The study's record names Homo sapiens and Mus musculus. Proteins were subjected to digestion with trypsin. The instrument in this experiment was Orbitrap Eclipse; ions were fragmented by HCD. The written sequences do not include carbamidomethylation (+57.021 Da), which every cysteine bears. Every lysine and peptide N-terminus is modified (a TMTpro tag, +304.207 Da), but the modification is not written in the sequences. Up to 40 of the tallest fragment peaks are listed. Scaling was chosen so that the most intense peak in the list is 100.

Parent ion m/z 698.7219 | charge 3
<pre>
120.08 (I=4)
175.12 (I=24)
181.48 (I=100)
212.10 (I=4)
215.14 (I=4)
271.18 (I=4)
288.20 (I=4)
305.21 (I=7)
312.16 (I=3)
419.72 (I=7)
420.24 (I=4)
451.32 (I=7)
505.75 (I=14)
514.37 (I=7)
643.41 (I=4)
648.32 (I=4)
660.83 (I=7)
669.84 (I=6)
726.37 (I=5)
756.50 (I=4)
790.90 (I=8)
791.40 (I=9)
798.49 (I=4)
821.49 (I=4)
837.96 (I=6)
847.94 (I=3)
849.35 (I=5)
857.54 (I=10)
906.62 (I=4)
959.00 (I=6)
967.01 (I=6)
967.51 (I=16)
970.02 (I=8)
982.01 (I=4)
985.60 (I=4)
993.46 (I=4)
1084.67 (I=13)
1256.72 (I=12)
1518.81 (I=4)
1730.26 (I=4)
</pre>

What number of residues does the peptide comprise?
The peptide is 15 residues long.

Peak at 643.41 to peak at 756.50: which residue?
Difference 113.09, in line with leucine or isoleucine (L/I) (residue mass 113.08).

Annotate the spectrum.
175.12 y_1 | 288.20 y_2 | 514.37 y_4 | 643.41 y_5 | 756.50 y_6 | 857.54 y_7 | 985.60 y_8 | 1084.67 y_9 | 1256.72 y_11 | 1518.81 y_13 | 837.96 y_14 2+ | 420.24 b_1 | 419.72 b_4 2+ | 505.75 b_6 2+ | 669.84 b_9 2+ | 726.37 b_10 2+ | 790.90 b_11 2+ | 271.18 y_2-NH3 | 993.46 b_6-NH3 | 660.83 b_9-H2O 2+ | 215.14 int(TL) | 120.08 F immonium | 305.21 cleaved tag | 791.40 b_11 2+ isotope

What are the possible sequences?
DRFDGDVQTLELLLR, 0.99

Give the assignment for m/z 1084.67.
Assignment for m/z 1084.67: y_9, i.e. the last 9 residues (VQTLELLLR), charge 1+.

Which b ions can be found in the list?
b1, b4, b6, b9, b10 and b11.